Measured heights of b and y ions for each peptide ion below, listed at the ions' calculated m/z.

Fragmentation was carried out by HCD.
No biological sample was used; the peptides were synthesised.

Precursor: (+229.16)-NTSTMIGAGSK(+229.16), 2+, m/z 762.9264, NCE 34
344.213: 370 (b1)
376.276: 1000 (y1)
445.261: 240 (b2)
463.308: 120 (y2)
520.329: 290 (y3)
532.293: 230 (b3)
591.366: 140 (y4)
633.341: 280 (b4)
648.388: 850 (y5)
761.472: 340 (y6)
764.381: 550 (b5)
877.465: 420 (b6)
892.512: 220 (y7)
934.487: 160 (b7)
1005.524: 160 (b8)
1062.545: 80 (b9)
1080.592: 170 (y9)
1181.640: 140 (y10)

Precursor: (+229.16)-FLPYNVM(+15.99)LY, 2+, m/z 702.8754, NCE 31
182.081: 40 (y1)
295.165: 90 (y2)
377.239: 60 (b1)
442.201: 50 (y3)
490.323: 390 (b2)
587.375: 20 (b3)
750.439: 260 (b4)
864.482: 1000 (b5)
963.550: 310 (b6)
1110.586: 150 (b7)

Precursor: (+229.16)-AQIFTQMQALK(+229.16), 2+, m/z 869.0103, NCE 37
301.207: 500 (b1)
376.276: 930 (y1)
429.266: 1000 (b2)
489.360: 400 (y2)
542.350: 560 (b3)
560.397: 310 (y3)
688.456: 240 (y4)
689.418: 360 (b4)
790.466: 250 (b5)
819.496: 300 (y5)
918.525: 400 (b6)
947.555: 140 (y6)
1048.602: 270 (y7)
1049.565: 260 (b7)
1177.624: 290 (b8)
1195.671: 320 (y8)
1248.661: 200 (b9)
1308.755: 90 (y9)
1361.745: 120 (b10)
1436.813: 50 (y10)

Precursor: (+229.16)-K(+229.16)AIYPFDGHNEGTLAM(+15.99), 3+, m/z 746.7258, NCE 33
166.053: 816 (y1)
237.090: 684 (y2)
294.218: 79 (b1++)
329.736: 263 (b2++)
350.174: 132 (y3)
386.278: 684 (b3++)
451.222: 53 (y4)
467.810: 684 (b4++)
516.336: 53 (b5++)
587.428: 105 (b1)
589.871: 132 (b6++)
647.384: 1000 (b7++)
658.465: 79 (b2)
675.895: 842 (b8++)
744.424: 421 (b9++)
771.549: 184 (b3)
801.446: 290 (b10++)
865.967: 132 (b11++)
894.478: 132 (b12++)
934.613: 237 (b4)
945.002: 105 (b13++)
1001.544: 53 (b14++)
1293.761: 79 (b7)
1350.782: 79 (b8)

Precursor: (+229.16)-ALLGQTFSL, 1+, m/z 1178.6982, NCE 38
219.134: 30 (y2)
301.207: 900 (b1)
414.291: 1000 (b2)
527.375: 430 (b3)
584.397: 320 (b4)
712.456: 310 (b5)
813.503: 130 (b6)
960.572: 40 (b7)
1047.604: 20 (b8)

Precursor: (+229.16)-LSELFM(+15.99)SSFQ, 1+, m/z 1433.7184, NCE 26
343.254: 150 (b1)
430.286: 120 (b2)
559.329: 420 (b3)
672.413: 640 (b4)
762.313: 70 (y6)
819.481: 1000 (b5)
875.397: 50 (y7)
966.517: 670 (b6)
1053.549: 470 (b7)
1091.471: 100 (y9)
1140.581: 610 (b8)
1287.649: 730 (b9)

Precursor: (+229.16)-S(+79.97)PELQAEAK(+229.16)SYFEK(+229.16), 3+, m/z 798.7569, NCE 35
376.276: 540 (y1)
397.169: 1000 (b1)
505.318: 190 (y2)
623.264: 120 (b3)
630.374: 140 (y6++)
652.387: 210 (y3)
665.892: 370 (y7++)
730.414: 180 (y8++)
736.348: 70 (b4)
746.894: 40 (b9++)
765.932: 260 (y9++)
815.450: 150 (y4)
829.961: 220 (y10++)
864.407: 60 (b5)
886.503: 350 (y11++)
902.482: 300 (y5)
945.476: 30 (b12++)
951.025: 60 (y12++)
999.551: 1000 (y13++)
1259.740: 60 (y6)
1330.777: 40 (y7)
1459.820: 40 (y8)
1530.857: 40 (y9)

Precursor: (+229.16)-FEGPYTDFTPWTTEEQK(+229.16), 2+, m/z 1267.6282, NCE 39
376.276: 600 (y1)
377.239: 540 (b1)
504.334: 460 (y2)
506.281: 1000 (b2)
563.303: 460 (b3)
633.377: 370 (y3)
660.355: 70 (b4)
762.419: 190 (y4)
823.419: 240 (b5)
863.467: 240 (y5)
924.466: 150 (b6)
964.515: 260 (y6)
1039.493: 820 (b7)
1150.594: 70 (y7)
1186.562: 250 (b8)
1247.647: 600 (y8)
1287.609: 220 (b9)
1348.695: 90 (y9)
1495.763: 100 (y10)
1610.790: 40 (y11)

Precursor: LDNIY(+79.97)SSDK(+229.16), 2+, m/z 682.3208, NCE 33
229.118: 170 (b2)
343.161: 570 (b3)
376.276: 320 (y1)
456.245: 70 (b4)
491.303: 200 (y2)
511.244: 150 (y6++)
568.265: 40 (y7++)
578.335: 280 (y3)
665.367: 780 (y4)
699.275: 40 (b5)
908.396: 1000 (y5)
1021.480: 120 (y6)
1135.523: 20 (y7)

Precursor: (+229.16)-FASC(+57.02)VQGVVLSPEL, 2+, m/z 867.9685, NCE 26
261.145: 30 (y2)
358.197: 1000 (y3)
445.229: 310 (y4)
448.276: 10 (b2)
535.308: 10 (b3)
558.313: 40 (y5)
657.382: 40 (y6)
695.338: 20 (b4)
794.407: 70 (b5)
922.465: 80 (b6)
979.487: 100 (b7)
1078.555: 250 (b8)
1177.624: 220 (b9)
1290.708: 210 (b10)
1377.740: 320 (b11)

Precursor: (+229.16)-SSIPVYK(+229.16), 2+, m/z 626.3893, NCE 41
317.202: 260 (b1)
376.276: 290 (y1)
404.234: 1000 (b2)
517.318: 550 (b3)
539.339: 480 (y2)
614.371: 70 (b4)
638.407: 100 (y3)
713.440: 140 (b5)
735.460: 970 (y4)
848.544: 70 (y5)
876.503: 40 (b6)
935.576: 40 (y6)

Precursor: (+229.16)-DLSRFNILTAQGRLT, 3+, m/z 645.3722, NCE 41
120.066: 82 (y1)
233.150: 96 (y2)
345.197: 361 (b1)
351.211: 197 (b4++)
389.251: 29 (y3)
424.745: 29 (b5++)
446.272: 135 (y4)
458.281: 240 (b2)
481.766: 260 (b6++)
538.309: 250 (b7++)
545.313: 192 (b3)
574.331: 375 (y5)
594.851: 212 (b8++)
645.368: 1000 (y6)
680.893: 144 (b10++)
701.414: 24 (b4)
744.922: 154 (b11++)
746.416: 452 (y7)
773.433: 183 (b12++)
795.460: 154 (y14++)
859.500: 351 (y8)
972.584: 58 (y9)
1075.610: 29 (b7)
1086.627: 62 (y10)
1188.694: 19 (b8)
1233.695: 48 (y11)

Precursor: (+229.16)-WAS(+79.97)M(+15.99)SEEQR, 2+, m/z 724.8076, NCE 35
175.119: 630 (y1)
303.178: 1000 (y2)
398.169: 50 (y6++)
416.250: 480 (b1)
432.220: 240 (y3)
487.287: 270 (b2)
561.263: 180 (y4)
648.295: 150 (y5)
795.330: 70 (y6)